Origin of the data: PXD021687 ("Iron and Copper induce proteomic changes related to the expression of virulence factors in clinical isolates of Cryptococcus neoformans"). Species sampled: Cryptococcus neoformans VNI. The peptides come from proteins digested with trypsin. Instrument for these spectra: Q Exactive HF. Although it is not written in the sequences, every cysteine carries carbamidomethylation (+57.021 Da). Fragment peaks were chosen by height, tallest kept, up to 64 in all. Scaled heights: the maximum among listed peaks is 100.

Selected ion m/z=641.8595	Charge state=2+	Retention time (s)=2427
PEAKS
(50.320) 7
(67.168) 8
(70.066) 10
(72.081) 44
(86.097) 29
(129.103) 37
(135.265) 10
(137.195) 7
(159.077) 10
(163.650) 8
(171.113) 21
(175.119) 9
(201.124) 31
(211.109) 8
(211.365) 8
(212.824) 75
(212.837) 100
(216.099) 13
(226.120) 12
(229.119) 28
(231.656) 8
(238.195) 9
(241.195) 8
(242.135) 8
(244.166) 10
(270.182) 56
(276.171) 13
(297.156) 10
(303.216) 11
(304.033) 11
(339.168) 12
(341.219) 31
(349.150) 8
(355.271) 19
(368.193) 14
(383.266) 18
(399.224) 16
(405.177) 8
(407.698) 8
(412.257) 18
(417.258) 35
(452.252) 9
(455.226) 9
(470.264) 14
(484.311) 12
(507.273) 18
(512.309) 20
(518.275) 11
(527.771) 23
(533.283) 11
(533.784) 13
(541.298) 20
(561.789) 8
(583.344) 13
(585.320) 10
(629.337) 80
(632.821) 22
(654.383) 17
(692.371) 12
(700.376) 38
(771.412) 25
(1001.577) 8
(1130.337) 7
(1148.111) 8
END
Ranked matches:
* IGVLEAAPDGGRK (99%)
Modifications: none
Elemental formula: C55H95N17O18
Monoisotopic mass: 1281.7041 Da
Backbone bonds with an ion: 9 of 12
Organism: Cryptococcus neoformans
Stretches of unproven order: P8-D9, R12-K13
Peak identities: 70.066 Imm-P, 72.081 Imm-V, 86.097 Imm-L/I, 129.103 y1-H2O+, 171.113 b2+, 270.182 b3+, 303.216 y2+, 355.271 a4+, 383.266 b4+, 399.224 int GVLE, 417.258 y4+, 484.311 a5+, 507.273 y10++, 512.309 b5+, 583.344 b6+, 585.320 y12++, 629.337 y6+, 654.383 b7+, 700.376 y7+, 771.412 y8+